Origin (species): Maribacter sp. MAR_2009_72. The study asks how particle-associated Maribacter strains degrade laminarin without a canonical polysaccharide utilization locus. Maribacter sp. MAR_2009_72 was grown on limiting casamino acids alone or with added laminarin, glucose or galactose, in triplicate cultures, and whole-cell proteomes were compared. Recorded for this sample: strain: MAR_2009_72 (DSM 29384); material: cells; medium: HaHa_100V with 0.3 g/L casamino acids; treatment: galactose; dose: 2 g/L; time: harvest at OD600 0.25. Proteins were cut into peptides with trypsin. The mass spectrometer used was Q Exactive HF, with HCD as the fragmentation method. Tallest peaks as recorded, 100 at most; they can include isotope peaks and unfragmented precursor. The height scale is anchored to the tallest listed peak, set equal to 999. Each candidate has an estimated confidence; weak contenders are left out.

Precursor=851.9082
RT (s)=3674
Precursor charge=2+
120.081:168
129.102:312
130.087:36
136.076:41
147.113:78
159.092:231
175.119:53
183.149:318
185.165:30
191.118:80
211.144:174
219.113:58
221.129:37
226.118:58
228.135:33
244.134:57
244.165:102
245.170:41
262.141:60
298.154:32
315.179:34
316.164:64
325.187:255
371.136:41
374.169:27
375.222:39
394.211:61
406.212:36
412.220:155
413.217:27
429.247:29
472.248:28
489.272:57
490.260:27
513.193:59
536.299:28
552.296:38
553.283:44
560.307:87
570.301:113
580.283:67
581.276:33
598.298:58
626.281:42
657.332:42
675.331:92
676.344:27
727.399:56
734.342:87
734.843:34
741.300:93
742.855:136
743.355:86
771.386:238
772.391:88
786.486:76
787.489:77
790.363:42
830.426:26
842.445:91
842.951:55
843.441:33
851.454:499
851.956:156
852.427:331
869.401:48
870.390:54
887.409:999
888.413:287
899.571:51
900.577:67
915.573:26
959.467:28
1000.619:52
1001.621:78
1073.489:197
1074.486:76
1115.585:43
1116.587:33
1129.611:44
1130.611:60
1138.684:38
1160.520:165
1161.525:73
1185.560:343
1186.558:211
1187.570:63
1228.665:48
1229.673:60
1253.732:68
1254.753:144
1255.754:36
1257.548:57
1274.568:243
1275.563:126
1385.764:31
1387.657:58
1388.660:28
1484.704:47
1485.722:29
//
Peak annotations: 147.113: y1 +K | 262.141: y2 +D | 375.222: y3 +L | 489.272: y4 +N | 560.307: y5 +A | 675.331: y6 +N[Deamidated] | 790.363: y7 +D | 887.409: y8 +P | 1073.489: y9 +W | 1160.520: y10 +S | 1274.568: y11 +N | 1387.657: y12 +L | 1484.704: y13 +P | 742.855: y13^2 | 219.113: b2 +FA | 316.164: b3 +P | 429.247: b4 +L | 129.102: y1-H2O | 130.087: y1-NH3 | 244.134: y2-H2O | 472.248: y4-NH3 | 869.401: y8-H2O | 870.390: y8-NH3 | 1257.548: y11-NH3 | 734.342: y13-NH3^2 | 298.154: b3-H2O | 191.118: a2 | 183.149: internal-PL-CO | 211.144: internal-PL | 228.135: internal-LN | 325.187: internal-PLN | 412.220: internal-PLNS | 513.193: internal-PDN[Deamidated]AN | 598.298: internal-PLNSW | 626.281: internal-PDN[Deamidated]ANL | 120.081: imm. F | 159.092: imm. W | 734.843: y13-NH3^2 iso1 | 743.355: y13^2 iso1 | 888.413: y8 iso1 | 1074.486: y9 iso1 | 1161.525: y10 iso1 | 1275.563: y11 iso1 | 1388.660: y12 iso1
Best hit: FAPLNSWPDN[Deamidated]ANLDK [very strong, 98%]
Modifications: deamidation on N10 | Error: +1.2 ppm | Bond coverage: 13 of 14 | Measured neutral mass: 1701.802 Da